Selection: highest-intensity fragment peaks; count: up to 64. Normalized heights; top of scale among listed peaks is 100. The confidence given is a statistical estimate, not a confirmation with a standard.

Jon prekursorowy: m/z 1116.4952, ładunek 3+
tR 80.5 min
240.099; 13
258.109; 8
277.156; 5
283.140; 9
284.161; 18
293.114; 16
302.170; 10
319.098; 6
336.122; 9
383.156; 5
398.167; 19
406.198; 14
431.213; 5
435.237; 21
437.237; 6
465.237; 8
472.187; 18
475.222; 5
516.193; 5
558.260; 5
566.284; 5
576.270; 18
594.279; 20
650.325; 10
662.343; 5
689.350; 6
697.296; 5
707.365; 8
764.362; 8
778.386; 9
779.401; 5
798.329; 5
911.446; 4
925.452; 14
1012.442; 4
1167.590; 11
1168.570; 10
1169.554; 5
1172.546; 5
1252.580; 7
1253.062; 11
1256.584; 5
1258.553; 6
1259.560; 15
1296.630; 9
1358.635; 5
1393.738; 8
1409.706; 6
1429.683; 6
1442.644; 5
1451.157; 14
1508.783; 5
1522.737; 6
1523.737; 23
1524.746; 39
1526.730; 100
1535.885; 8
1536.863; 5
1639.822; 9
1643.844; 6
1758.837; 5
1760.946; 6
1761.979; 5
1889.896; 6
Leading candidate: (ac)-M(ox)EQPGQDPTSDDVMDSFLEK(gg)FQSQPYR
Confidence in the match: confident
Modified residues: acetylation on the N-terminus, oxidation on M1 and a diglycine remnant of ubiquitin on K20 | Molecular formula: C142H211N37O53S2 | Precursor error: +7.3 ppm | Matched intensity: 19% | Bonds covered: 13 of 26 | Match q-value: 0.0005 | Protein match: Tetratricopeptide repeat protein 4 (TTC4, O95801) | Protein positions: 1-27 | Order not fixed by the main ion series: M1-E2, P4-D7, P8-V13, S16-F17, S23-Q24, P25-R27
Assignments: 319.098 [b2], 383.156 [b3-CH4SO], 435.237 [y3], 650.325 [y5], 778.386 [y6], 925.452 [y7], 1167.590 [y8], 1252.580 [y20++], 1296.630 [y9], 1409.706 [y10], 1442.644 [y24-NH3++], 1451.157 [y24++], 1643.844 [y12], 1758.837 [y13], 1889.896 [y14]

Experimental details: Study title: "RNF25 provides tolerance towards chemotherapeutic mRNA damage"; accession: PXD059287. Sample source (organism): Homo sapiens. Conditions of this sample: strain: HAP1; material: cells; dose: 5 µM; time: 4 hours; extract: diGly (ubiquitin remnant) peptide enrichment. The protease here was trypsin. Instrument: Q Exactive Plus; fragmentation: HCD.